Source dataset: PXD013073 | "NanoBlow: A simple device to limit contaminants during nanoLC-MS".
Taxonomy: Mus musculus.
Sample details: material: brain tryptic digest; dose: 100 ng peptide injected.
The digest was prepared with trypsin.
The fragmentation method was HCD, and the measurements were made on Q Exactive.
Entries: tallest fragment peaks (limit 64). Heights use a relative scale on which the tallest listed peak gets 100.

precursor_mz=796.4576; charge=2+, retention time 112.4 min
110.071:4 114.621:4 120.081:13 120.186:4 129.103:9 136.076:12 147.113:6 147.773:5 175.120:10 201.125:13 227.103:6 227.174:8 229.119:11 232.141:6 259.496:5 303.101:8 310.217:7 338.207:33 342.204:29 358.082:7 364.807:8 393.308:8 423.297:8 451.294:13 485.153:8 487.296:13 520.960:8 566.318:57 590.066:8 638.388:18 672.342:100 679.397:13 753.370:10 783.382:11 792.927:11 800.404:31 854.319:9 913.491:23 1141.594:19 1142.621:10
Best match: (pyro)-QLLLDILQPQQSGR
Confidence: 0.90
Modified residues: cyclisation to pyroglutamate on the N-terminus
Intensity explained: 67%
Cleavages seen: 8 of 13
From protein: Phosphorylase b kinase regulatory subunit beta (Phkb, Q7TSH2)
Residues: 901-914
Taxon: Mus musculus
Precursor neutral mass: 1590.901 Da
Interpreted peaks:
mz,ion
175.12,y1
232.14,y2
672.34,y6
800.40,y7
913.49,y8
1141.59,y10
338.21,b3
451.29,b4
566.32,b5
679.40,b6
783.38,y7-NH3
310.22,a3
423.30,a4
201.13,internal LD-CO
227.17,internal LL
229.12,internal LD
342.20,internal LLD